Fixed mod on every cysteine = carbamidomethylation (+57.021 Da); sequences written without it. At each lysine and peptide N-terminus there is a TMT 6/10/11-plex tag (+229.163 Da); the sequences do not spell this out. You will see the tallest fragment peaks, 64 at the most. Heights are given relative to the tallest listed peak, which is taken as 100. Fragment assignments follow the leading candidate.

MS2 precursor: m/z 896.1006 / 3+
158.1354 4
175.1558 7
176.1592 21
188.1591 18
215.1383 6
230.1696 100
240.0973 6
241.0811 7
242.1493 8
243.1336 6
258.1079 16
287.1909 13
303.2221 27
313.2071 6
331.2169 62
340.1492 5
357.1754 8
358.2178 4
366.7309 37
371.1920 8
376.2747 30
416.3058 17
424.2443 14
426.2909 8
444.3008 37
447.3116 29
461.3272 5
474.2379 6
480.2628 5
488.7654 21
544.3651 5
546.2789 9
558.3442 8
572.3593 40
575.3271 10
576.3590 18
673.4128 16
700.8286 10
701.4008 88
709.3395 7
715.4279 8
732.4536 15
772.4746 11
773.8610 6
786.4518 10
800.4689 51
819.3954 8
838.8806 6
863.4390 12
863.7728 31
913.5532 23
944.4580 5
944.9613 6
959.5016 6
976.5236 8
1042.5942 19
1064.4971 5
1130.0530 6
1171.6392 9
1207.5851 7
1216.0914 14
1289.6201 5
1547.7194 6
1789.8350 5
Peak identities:
y1	376.2747
y2	447.3116
y3	576.3590
y4	732.4536
y4^2+	366.7309
y5^2+	424.2443
y6	976.5236
y6^2+	488.7654
y7^2+	546.2789
b1	331.2169
b2	444.3008
b3	572.3593
b4	701.4008
b5	800.4689
b6	913.5532
b7	1042.5942
b8	1171.6392
y3-H2O	558.3442
y4-NH3	715.4279
y4-NH3^2+	358.2178
y6-NH3	959.5016
y9-H3PO4	1289.6201
y10-H3PO4^2+	709.3395
y11-H3PO4^2+	773.8610
y14-H3PO4^2+	944.4580
b2-H2O	426.2909
a1	303.2221
a2	416.3058
a3	544.3651
a5	772.4746
precursor-H3PO4^3+	863.4390
internal-LE-CO	215.1383
internal-QE-H2O	240.0973
internal-IQ	242.1493
internal-LE	243.1336
internal-QE	258.1079
internal-QEV	357.1754
internal-IQE	371.1920
whole tag	230.1696
precursor-H3PO4^3+ isotope	863.7728
y14-H3PO4^2+ isotope	944.9613
ID: TIQEVLEEQS[Phospho]EDEDREAK
Conf.: near certain
Mods: phosphorylation on S10
Calculated monoisotopic mass: 2685.2788 Da
Bond coverage: 15 of 17

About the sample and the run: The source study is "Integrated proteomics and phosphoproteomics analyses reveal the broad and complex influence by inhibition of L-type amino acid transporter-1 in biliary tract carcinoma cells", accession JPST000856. Species sampled: Homo sapiens. Conditions of this sample: strain: KKU-100; material: biliary tract cancer cells; extract: IMAC phosphopeptide enrichment. The protease here was trypsin. Tandem mass spectra were obtained on Q Exactive.